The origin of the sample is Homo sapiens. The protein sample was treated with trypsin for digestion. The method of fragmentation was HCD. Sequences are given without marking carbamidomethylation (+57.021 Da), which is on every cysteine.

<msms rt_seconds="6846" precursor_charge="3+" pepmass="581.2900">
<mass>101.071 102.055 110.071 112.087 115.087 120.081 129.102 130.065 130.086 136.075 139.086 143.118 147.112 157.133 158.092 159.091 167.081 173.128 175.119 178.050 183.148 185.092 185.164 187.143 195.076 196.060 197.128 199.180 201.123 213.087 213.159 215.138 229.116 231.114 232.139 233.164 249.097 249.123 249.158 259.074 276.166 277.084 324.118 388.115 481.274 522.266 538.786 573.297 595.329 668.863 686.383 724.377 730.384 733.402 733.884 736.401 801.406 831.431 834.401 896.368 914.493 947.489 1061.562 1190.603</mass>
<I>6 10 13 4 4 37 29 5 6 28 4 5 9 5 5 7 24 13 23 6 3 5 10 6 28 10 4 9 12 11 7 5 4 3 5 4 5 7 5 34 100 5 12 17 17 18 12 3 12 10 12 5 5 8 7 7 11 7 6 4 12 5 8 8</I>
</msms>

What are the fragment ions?
175.119 [y1 +R], 276.166 [y2 +T], 481.274 [y8 2+], 538.786 [y9 2+ +D], 595.329 [y10 2+ +L], 668.863 [y11 2+ +F], 277.084 [b2 +EM(+15.99)], 158.092 [y1-NH3], 730.384 [y6-NH3], 831.431 [y7-NH3], 724.377 [y12-H2O 2+], 213.087 [b2-CH4SO], 259.074 [b2-H2O], 388.115 [b3-H2O], 102.055 [a1], 173.128 [int SI-CO], 187.143 [int IT-CO], 197.128 [int IT-H2O], 201.123 [int SI], 215.138 [int IT], 229.116 [int LD], 112.087 [imm R-NH3], 120.081 [imm F]

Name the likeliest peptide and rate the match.
- EM(+15.99)EFLDITSIRDTR (probable)